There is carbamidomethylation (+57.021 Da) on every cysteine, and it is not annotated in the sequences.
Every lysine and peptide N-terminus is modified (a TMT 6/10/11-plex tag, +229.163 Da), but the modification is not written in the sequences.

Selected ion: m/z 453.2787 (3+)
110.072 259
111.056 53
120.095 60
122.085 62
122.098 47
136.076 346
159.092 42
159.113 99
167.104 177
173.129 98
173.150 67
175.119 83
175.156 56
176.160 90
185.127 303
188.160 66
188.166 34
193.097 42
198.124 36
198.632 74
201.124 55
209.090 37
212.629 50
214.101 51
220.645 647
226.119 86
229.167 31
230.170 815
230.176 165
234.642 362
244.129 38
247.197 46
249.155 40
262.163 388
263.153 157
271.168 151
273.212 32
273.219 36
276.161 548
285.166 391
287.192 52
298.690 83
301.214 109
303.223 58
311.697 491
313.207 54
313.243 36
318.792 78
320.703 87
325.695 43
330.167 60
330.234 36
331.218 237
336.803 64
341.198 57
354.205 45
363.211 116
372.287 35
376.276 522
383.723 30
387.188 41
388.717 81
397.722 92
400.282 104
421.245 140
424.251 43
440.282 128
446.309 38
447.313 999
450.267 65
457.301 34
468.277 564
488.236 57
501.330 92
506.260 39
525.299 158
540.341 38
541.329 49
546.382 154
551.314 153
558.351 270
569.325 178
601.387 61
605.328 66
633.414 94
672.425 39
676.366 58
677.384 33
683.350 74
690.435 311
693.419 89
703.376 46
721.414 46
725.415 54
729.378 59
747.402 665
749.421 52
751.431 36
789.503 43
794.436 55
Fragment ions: imm H 110.072; int(VGS-H2O) 226.119; tag ion 230.170; b2++ 234.642; int(VGS) 244.129; b3-H2O++ 276.161; b3++ 285.166; a1 303.223; b4-H2O++ 325.695; b1 331.218; b5-H2O++ 354.205; b5++ 363.211; y1 376.276; b6-H2O++ 397.722; a2 440.282; y2 447.313; b2-H2O 450.267; b2 468.277; a3 541.329; y3 546.382; b3-H2O 551.314; b3 569.325; y4 633.414; y5-H2O 672.425; y5 690.435; b5 725.415; y6 789.503; b6-H2O 794.436
Proposed sequence: THTVGSVAK (very high)
Modified residues: only the fixed ones | Molecular formula: C54[13C]8H106N14[15N]2O17 | Calculated monoisotopic mass: 1356.8131 Da | Mass error: +0.9 ppm | Matched intensity: 47% | Cleavages seen: 8 of 8 | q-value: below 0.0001 | Protein: Villin-1 (VIL1, P09327) | Residues: 361-369 | Precursor neutral mass: 1356.814 Da | Order not shown by the fragments: none

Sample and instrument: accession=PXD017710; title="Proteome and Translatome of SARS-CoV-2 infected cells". Organism(s): Homo sapiens. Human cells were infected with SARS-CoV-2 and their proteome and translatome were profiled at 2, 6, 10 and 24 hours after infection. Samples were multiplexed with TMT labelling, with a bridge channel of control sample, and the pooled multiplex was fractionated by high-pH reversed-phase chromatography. Sample conditions: run type: fraction series; material: cells; fraction: 7. The digestion used trypsin. MS instrument: Q Exactive HF | fragmentation: HCD.